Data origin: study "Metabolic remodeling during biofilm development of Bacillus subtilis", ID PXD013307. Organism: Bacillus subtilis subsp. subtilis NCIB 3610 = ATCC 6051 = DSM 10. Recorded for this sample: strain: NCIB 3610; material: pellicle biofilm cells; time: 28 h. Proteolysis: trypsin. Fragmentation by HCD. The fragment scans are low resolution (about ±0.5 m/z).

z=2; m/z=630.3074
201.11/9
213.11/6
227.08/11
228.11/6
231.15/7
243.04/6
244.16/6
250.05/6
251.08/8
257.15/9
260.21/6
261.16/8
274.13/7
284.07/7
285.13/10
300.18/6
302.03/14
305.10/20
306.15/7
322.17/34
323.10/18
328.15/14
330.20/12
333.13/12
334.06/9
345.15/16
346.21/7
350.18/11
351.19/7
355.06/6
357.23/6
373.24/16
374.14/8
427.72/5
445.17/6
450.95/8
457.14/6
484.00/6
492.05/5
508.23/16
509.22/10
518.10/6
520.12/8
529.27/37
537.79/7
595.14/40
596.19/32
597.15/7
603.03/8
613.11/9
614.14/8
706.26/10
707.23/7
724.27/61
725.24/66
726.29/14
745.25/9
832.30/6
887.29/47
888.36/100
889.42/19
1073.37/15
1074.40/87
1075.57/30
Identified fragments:
- 274.13: y2
- 508.23: y4
- 595.14: y5
- 724.27: y6
- 887.29: y7
- 1073.37: y8
- 373.24: b3
- 257.15: y2-NH3
- 328.15: y3-NH3
- 706.26: y6-H2O
- 355.06: b3-H2O
- 518.10: b4-H2O
- 345.15: y3 or a3
Suggested sequence: SVWYESYAVR
Assignment confidence: 99%
Molecular formula: C59H82N14O17; Calculated monoisotopic mass: 1258.5982 Da; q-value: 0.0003; Protein's organism: Bacillus subtilis; Order taken from the database: S1-V2, Y7-A8, V9-R10